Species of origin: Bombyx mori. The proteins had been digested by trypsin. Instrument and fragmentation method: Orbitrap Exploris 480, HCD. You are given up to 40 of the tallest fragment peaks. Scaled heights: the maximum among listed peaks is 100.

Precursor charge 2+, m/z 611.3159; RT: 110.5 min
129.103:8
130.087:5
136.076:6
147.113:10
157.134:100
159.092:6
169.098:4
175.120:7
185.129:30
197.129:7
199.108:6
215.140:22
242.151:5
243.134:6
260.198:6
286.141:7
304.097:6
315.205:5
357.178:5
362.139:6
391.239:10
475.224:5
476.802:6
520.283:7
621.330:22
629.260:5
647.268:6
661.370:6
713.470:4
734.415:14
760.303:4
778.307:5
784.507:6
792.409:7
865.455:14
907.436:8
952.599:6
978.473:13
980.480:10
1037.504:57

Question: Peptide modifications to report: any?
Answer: No, none.

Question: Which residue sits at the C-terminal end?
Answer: K, that is, lysine.

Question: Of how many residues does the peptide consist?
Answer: It contains 11 residues.

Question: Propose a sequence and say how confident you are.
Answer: ALGDMITEMLK
Confidence: 0.99

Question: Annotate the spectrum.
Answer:
129.103: y1-H2O
130.087: y1-NH3
147.113: y1
157.134: a2
185.129: b2
197.129: internal IT-H2O
215.140: internal IT
242.151: b3
260.198: y2
286.141: internal LGD
304.097: internal GDM
357.178: b4
362.139: internal TEM
391.239: y3
475.224: internal MITE
520.283: y4
621.330: y5
734.415: y6
865.455: y7
980.480: y8
1037.504: y9

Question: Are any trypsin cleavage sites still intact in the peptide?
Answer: None present.

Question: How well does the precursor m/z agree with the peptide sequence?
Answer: Calculated m/z: 611.3145; error: +2.3 ppm.

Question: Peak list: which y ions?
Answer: y1, y2, y3, y4, y5, y6, y7, y8 and y9.